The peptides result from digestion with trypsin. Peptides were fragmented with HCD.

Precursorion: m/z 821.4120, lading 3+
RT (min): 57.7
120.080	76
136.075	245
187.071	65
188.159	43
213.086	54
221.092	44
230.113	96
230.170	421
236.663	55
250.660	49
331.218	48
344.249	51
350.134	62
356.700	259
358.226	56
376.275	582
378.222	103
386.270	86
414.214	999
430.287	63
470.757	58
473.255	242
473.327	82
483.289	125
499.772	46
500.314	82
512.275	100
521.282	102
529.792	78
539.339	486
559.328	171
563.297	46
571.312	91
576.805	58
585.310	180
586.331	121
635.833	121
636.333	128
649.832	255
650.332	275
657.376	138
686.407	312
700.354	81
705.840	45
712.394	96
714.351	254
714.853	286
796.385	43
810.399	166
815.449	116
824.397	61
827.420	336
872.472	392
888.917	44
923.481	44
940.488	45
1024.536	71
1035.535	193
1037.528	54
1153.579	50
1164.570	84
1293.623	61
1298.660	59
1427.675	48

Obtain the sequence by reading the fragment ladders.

The neutral mass of the precursor (m/z 821.4120, 3+) is 2461.214 Da.

For the y series, read from the C-terminus and start from water plus a proton (19.018):
y1 376.275: +357.257 = K(+229.16)
y2 539.339: +163.064 = Y
y3 686.407: +147.068 = F
y4 815.449: +129.042 = E
y5 872.472: +57.023 = G
y6 1035.535: +163.063 = Y
y7 1164.570: +129.035 = E
y8 1293.623: +129.053 = E
From the end of the y ladder to the whole peptide (MH+): 1168.60 = unidentified residues

Beginning at a proton (1.007), read the b ions from the N-terminus:
b1 386.270: +385.263 = R with the terminal +229.16
b2 500.314: +114.044 = N
b4 712.394: +212.080 = possibly D + P (order not shown)
b5 827.420: +115.026 = D
b? 1298.660: +471.240 = unidentified residues

The complement of y 1293.623 lies 342.19 from b 827.420: possibly R + W (order not shown)

Partial sequence: [TMT6plex]-RN<gap 212.080>D<gap 342.19>EEYGEFYK[TMT6plex].

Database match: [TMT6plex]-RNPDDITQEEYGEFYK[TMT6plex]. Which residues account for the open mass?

PD weighs 212.080, for the gap of 212.080.
ITQ weighs 342.190, for the gap of 342.19.
Peptide mass: 2461.217 Da (calculated).

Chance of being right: 99%
Assignments:
120.080  immonium F
136.075  immonium Y
187.071  int. GE
213.086  int. PD
221.092  int. YG
230.113  int. TQ
230.170  cleaved tag
250.660  b2^2
350.134  int. EYG
356.700  b4^2
376.275  y1
386.270  b1
414.214  b5^2
470.757  b6^2
483.289  b2-17
500.314  b2
512.275  b7-18^2
521.282  b7^2
539.339  y2
585.310  b8^2
649.832  b9^2
650.332  b9^2 M+1
686.407  y3
705.840  b10-17^2
712.394  b4
714.351  b10^2
714.853  b10^2 M+1
810.399  b5-17
815.449  y4
824.397  b12^2
827.420  b5
872.472  y5
888.917  b13^2
923.481  b6-17
1024.536  b7-17
1035.535  y6
1164.570  y7
1293.623  y8
1298.660  b9